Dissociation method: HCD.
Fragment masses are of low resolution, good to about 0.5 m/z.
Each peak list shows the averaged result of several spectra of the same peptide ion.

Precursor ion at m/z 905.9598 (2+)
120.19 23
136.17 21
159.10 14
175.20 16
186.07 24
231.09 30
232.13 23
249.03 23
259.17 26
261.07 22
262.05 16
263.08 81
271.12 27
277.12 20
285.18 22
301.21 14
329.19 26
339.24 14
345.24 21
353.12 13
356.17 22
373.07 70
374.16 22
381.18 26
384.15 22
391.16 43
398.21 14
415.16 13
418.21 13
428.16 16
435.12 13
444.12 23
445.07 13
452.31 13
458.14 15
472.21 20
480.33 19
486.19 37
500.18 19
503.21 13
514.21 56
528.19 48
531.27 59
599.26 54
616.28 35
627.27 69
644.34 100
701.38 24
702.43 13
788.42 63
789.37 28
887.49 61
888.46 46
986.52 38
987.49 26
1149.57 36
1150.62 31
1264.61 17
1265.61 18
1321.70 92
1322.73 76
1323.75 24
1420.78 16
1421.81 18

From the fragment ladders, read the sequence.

The precursor appears at m/z 905.9598 with charge 2+; its neutral mass is 1809.905 Da.

y series, reading in from the C-terminus, initial value water plus a proton (19.018):
y1 175.20: +156.18 = R
y2 232.13: +56.93 = G
y3 345.24: +113.11 = L/I
y4 531.27: +186.03 = W
y5 644.34: +113.07 = L/I
y6 701.38: +57.04 = G
y7 788.42: +87.04 = S
y8 887.49: +99.07 = V
y9 986.52: +99.03 = V
y10 1149.57: +163.05 = Y
y11 1264.61: +115.04 = D
y12 1321.70: +57.09 = G
y13 1420.78: +99.08 = V
How far from the last y ion to MH+? 390.13 = a gap (residues unknown)

From the N-terminus, the b series, with one proton (1.007) as its origin:
b2 277.12: +276.11 = a gap that fits E + F, or E + M(+15.99), or L/I + Y (order open)
b3 391.16: +114.04 = N

Partial sequence: {276.11}NVGDYVVSGLWLGR. L = Leu or Ile.

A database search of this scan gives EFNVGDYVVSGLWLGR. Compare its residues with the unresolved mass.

- EF: calculated 276.111, observed 276.11
Whole peptide: calculated 1809.905 Da, measured 1809.905.

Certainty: 99%
Peak labels: 120.19 [immonium F] | 136.17 [immonium Y] | 159.10 [immonium W] | 175.20 [y1] | 232.13 [y2] | 249.03 [a2] | 259.17 [b2-H2O] | 277.12 [b2] | 345.24 [y3] | 373.07 [b3-H2O] | 391.16 [b3] | 472.21 [b4-H2O] | 514.21 [y4-NH3] | 531.27 [y4] | 644.34 [y5] | 701.38 [y6] | 702.43 [y6 isotope] | 788.42 [y7] | 789.37 [y7 isotope] | 887.49 [y8] | 986.52 [y9] | 987.49 [y9 isotope] | 1149.57 [y10] | 1150.62 [y10 isotope] | 1264.61 [y11] | 1321.70 [y12] | 1322.73 [y12 isotope] | 1420.78 [y13] | 1421.81 [y13 isotope]